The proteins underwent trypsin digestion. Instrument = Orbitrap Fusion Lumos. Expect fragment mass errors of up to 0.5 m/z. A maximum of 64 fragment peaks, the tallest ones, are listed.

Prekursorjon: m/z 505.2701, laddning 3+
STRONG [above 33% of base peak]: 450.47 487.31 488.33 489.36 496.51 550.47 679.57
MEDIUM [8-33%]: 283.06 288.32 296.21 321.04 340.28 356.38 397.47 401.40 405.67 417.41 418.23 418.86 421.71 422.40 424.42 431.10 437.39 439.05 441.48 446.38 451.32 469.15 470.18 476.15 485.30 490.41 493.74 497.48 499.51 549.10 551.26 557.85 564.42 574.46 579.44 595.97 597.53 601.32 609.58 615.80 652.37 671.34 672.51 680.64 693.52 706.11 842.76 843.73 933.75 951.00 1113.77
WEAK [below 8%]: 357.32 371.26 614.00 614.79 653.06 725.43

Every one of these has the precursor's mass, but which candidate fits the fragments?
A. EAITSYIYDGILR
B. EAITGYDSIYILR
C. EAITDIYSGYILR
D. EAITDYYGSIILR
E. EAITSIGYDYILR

Answer: E, EAITSIGYDYILR.

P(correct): 0.98
Fragment annotation: 288.32 (y2) | 296.21 (b3-H2O) | 401.40 (y3) | 418.23 (b8^2) | 421.71 (y6^2) | 450.47 (y7^2) | 476.15 (b9^2) | 499.51 (parent-H2O^3) | 550.47 (y9^2) | 564.42 (y4) | 614.00 (b11^2) | 672.51 (b7) | 679.57 (y5) | 680.64 (y5 iso1) | 1113.77 (b10)